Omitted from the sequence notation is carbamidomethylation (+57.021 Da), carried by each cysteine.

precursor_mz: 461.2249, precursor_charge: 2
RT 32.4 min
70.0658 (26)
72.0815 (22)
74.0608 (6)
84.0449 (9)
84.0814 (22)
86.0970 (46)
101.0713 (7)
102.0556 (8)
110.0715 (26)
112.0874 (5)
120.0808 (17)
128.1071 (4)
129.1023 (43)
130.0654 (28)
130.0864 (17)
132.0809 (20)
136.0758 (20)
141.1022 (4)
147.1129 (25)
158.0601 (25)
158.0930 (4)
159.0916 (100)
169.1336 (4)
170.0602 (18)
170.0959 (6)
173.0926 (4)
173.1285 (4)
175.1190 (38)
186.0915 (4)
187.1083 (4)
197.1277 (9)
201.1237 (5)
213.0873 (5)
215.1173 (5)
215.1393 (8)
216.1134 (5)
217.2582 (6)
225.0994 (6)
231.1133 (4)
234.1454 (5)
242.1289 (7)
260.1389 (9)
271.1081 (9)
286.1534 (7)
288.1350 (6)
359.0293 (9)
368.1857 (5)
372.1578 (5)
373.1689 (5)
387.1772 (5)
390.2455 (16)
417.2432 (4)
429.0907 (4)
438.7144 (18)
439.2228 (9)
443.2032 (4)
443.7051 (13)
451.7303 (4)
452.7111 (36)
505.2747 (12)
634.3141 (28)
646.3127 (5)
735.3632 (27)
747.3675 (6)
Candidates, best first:
#1 WTEDSKR (confidence 0.98)
Modifications: none
Molecular formula: C39H60N12O14
Error: +0.1 ppm
Bonds covered: 5 of 6
Source protein: WD repeat-containing protein 1 (Wdr1, O88342)
Taxon: Mus musculus
Precursor neutral mass: 920.435 Da
Stretches of unproven order: S5-K6
Annotated peaks: 74.0608 is immonium T, 84.0449 is immonium E-H2O, 84.0814 is immonium K-NH3, 102.0556 is immonium E, 112.0874 is immonium R-NH3, 158.0930 is y1-NH3, 159.0916 is immonium W, 175.1190 is y1, 260.1389 is a2, 288.1350 is b2, 368.1857 is y6^2, 390.2455 is y3, 452.7111 is parent-NH3^2, 505.2747 is y4, 634.3141 is y5, 735.3632 is y6

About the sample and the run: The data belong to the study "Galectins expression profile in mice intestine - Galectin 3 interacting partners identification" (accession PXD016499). The sample analysed here came from Mus musculus. The enzyme used for digestion was trypsin. Spectra were acquired by HCD fragmentation.